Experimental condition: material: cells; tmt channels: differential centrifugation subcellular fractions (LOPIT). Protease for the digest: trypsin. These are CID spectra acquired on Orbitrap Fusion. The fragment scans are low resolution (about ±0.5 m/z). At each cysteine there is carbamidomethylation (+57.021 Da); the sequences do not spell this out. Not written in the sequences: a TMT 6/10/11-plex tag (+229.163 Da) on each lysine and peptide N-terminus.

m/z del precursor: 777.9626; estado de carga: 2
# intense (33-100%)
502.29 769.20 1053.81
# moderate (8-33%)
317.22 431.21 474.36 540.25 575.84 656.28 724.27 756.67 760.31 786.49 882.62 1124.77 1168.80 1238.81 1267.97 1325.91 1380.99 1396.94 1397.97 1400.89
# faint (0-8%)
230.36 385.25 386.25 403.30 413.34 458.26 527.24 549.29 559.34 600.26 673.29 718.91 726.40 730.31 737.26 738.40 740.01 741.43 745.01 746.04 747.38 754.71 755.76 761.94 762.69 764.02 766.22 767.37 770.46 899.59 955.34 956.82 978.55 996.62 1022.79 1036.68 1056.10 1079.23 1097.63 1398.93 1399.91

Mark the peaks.
458.26 y4, 559.34 y5, 786.49 y7, 899.59 y8, 956.82 y9, 1053.81 y10, 1124.77 y11, 1238.81 y12, 317.22 b1, 431.21 b2, 502.29 b3, 656.28 b5, 882.62 b7, 996.62 b8, 1097.63 b9, 1168.80 b10, 1267.97 b11, 1380.99 b12, 1036.68 y10-NH3, 413.34 b2-H2O, 978.55 b8-H2O, 403.30 a2, 474.36 a3, 769.20 p-H2O^2

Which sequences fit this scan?
1) SNAPGILNTAVIR, probability 99%